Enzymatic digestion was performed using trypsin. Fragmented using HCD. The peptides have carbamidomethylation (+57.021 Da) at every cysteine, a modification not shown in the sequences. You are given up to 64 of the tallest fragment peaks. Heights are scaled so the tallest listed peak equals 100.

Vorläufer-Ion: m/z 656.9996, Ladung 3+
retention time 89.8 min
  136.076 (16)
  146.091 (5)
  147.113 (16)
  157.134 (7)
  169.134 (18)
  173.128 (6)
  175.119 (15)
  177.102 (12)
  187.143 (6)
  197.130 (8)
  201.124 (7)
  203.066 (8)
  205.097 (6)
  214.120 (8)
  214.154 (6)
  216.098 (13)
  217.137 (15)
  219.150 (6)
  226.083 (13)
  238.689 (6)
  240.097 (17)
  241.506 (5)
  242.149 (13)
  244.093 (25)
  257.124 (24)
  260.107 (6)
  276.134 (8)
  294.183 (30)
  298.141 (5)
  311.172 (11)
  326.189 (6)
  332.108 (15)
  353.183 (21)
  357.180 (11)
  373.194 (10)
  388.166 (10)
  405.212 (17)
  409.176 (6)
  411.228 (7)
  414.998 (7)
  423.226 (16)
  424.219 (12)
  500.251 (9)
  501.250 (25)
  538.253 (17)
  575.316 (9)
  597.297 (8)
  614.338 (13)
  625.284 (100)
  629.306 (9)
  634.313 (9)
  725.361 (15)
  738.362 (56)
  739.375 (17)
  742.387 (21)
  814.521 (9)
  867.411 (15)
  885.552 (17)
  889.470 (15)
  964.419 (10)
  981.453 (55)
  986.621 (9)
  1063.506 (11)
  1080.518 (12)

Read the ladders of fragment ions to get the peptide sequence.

Precursor m/z 656.9996, charge 3+, neutral mass 1967.977 Da.

y series, read from the C-terminus, beginning at water plus a proton (19.018):
y1 147.113: +128.095 = K
y2 294.183: +147.070 = F
y3 423.226: +129.043 = E
y4 538.253: +115.027 = D
y5 625.284: +87.031 = S
y6 738.362: +113.078 = L/I
y7 867.411: +129.049 = E
y8 981.453: +114.042 = N
y9 1080.518: +99.065 = V
MH+ minus the last y ion: 888.47 = a gap of unknown composition

b series, reading in from the N-terminus, initial value a proton (1.007):
b ion 373.194: +372.187 = a gap of unknown composition
b ion 501.250: +128.056 = Q
b ion 614.338: +113.088 = L/I
b ion 742.387: +128.049 = a gap that could be Q, or A + G
b ion 889.470: +147.083 = F

So far the sequence reads [372.187 Da]QL[128.049 Da]FVNELSDEFK, with masses in place of the unread parts. L is written for L/I.

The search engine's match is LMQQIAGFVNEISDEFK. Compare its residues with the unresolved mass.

The gap of 372.187 is LMQ, calculated 372.183.
The gap of 128.049 is AG, calculated 128.059.
Peptide mass: 1967.966 Da (calculated).

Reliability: 99%
Explained peaks:
147.113  y1
173.128  internal IS-CO
177.102  internal GF-CO
201.124  internal IS
203.066  internal SD
205.097  internal GF
214.120  internal VN
214.154  internal QI-CO
216.098  internal NE-CO
217.137  a2
226.083  internal NE-H2O
242.149  internal QI
244.093  internal NE
257.124  internal QQ
260.107  internal MQ
276.134  internal AGF
294.183  y2
332.108  internal SDE
357.180  internal NEI
373.194  b3
388.166  internal MQQ
405.212  y3-H2O
423.226  y3
501.250  b4
538.253  y4
597.297  b5-NH3
614.338  b5
625.284  y5
725.361  b7-NH3
738.362  y6
742.387  b7
867.411  y7
889.470  b8
964.419  y8-NH3
981.453  y8
1063.506  y9-NH3
1080.518  y9